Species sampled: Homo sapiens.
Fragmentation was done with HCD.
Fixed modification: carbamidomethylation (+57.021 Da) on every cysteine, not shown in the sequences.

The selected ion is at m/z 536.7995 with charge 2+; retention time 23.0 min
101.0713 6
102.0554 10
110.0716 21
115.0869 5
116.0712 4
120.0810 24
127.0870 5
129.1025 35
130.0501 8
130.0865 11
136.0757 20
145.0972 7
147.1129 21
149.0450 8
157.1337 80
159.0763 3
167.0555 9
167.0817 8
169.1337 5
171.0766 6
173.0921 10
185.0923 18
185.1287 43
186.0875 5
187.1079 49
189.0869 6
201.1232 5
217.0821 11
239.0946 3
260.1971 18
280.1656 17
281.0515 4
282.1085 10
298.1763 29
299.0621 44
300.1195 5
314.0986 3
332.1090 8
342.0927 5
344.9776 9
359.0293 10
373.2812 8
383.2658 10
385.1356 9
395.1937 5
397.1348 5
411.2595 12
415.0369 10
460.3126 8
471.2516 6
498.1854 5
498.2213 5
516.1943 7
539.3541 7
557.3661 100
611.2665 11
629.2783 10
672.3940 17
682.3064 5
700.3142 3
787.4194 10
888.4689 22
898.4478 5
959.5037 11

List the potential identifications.
LATDDPSLLK
Est. probability: 99%

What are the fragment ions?
147.1129 [y1]; 260.1971 [y2]; 373.2812 [y3]; 460.3126 [y4]; 557.3661 [y5]; 672.3940 [y6]; 787.4194 [y7]; 888.4689 [y8]; 959.5037 [y9]; 185.1287 [b2]; 700.3142 [b7]; 129.1025 [y1-H2O]; 130.0865 [y1-NH3]; 539.3541 [y5-H2O]; 471.2516 [y9-H2O(2+)]; 498.2213 [b5-H2O]; 682.3064 [b7-H2O]; 157.1337 [a2]; 145.0972 [AT-CO internal]; 167.0817 [PS-H2O internal]; 173.0921 [AT internal]; 185.0923 [PS internal]; 189.0869 [TD-CO internal]; 201.1232 [SL internal]; 217.0821 [TD internal]; 280.1656 [PSL-H2O internal]; 282.1085 [DPS-H2O internal]; 298.1763 [PSL internal]; 300.1195 [DPS internal]; 314.0986 [TDD-H2O internal]; 332.1090 [TDD internal]; 411.2595 [PSLL internal]

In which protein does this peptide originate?
Alpha-(1,6)-fucosyltransferase (FUT8, Q9BYC5), residues 406 to 415.

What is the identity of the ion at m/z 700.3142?
m/z 700.3142 is assigned as b7, that is, the first 7 residues (LATDDPS), charge 1+.

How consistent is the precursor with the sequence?
m/z calculated: 536.7979. Resulting error: +3.0 ppm.

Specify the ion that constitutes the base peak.
The ion observed at m/z 557.3661 is y5. It represents the last 5 residues (PSLLK), charge 1+.